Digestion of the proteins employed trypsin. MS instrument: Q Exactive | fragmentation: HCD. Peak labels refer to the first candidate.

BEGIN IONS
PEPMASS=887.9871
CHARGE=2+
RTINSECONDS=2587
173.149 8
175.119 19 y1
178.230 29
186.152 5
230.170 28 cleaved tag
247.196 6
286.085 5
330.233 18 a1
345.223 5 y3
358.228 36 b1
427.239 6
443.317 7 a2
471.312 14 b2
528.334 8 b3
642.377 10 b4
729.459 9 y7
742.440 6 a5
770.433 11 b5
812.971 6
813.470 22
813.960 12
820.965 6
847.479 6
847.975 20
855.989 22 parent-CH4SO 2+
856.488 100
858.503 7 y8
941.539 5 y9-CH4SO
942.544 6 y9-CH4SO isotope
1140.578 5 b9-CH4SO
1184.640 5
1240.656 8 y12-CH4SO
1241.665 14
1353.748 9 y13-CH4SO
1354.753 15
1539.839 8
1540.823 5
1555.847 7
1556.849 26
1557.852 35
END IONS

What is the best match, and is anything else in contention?
(+229.16)-QLGNQM(+15.99)EASLLAVR
Certainty: confident

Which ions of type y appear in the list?
y1, y3, y7 and y8.

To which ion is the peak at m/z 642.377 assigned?
Assignment for m/z 642.377: b4, i.e. the first 4 residues (QLGN), charge 1+.

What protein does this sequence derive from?
FYVE and coiled-coil domain-containing protein 1 (Fyco1, D3Z9D2), residues 650 to 663.

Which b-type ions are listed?
b1, b2, b3, b4 and b5.